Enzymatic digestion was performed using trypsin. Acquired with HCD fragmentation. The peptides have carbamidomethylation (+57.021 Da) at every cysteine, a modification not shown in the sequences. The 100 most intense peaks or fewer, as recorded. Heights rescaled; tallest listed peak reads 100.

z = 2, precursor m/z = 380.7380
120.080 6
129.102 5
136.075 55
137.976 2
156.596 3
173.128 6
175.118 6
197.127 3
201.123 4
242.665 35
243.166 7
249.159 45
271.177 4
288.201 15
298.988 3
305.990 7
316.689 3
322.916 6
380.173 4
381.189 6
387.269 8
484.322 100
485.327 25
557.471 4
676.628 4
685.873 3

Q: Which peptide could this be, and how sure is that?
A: YLPVLR (confidence 0.90) / YIPVIR (confidence 0.05)

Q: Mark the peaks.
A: 175.118 y_1, 288.201 y_2, 387.269 y_3, 484.322 y_4, 242.665 y_4(2+), 271.177 y_2-NH3, 249.159 a_2, 197.127 PV internal, 136.075 Y immonium, 243.166 y_4(2+)+i, 485.327 y_4+i